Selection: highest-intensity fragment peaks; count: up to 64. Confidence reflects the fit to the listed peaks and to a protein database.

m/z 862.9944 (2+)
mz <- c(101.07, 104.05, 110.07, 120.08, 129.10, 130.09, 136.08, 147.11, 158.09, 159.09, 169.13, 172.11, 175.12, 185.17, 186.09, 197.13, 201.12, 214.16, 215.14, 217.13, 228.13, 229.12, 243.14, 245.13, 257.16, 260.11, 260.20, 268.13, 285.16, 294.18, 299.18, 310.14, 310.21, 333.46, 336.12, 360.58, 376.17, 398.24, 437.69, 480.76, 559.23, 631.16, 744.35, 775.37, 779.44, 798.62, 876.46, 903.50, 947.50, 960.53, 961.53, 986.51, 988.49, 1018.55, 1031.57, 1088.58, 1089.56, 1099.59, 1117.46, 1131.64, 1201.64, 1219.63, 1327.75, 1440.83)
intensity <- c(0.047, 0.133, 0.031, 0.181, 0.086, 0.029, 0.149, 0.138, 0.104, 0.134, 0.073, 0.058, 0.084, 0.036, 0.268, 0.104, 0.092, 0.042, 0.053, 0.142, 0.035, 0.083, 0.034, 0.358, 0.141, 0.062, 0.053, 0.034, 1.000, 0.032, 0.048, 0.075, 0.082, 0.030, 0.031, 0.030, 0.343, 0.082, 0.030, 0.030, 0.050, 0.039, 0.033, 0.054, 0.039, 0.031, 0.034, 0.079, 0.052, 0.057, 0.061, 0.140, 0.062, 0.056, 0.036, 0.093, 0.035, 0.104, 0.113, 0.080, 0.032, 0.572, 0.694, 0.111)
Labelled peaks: y1 147.11, y8 876.46, y9 947.50, y10 1018.55, y11 1131.64, y13 1327.75, y14 1440.83, b2 186.09, b3 285.16, b4 398.24, y1-H2O 129.10, y1-NH3 130.09, b3-NH3 268.13, a2 158.09, a3 257.16, VLP internal 310.21
Possible sequences:
1. NAVLPVIAASLLASEEK: 99%
Precursor mass error: +1.3 ppm; Intensity explained: 41%; Species: Bacillus subtilis; Order not fixed by the main ion series: N1-A2, P5-V6, S10-E16

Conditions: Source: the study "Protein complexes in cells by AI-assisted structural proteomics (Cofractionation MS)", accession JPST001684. Species: Bacillus subtilis subsp. subtilis str. 168. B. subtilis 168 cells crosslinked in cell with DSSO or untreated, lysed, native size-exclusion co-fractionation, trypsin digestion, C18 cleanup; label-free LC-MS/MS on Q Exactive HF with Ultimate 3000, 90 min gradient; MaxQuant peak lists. Sample conditions: strain: 168. The digesting enzyme was trypsin.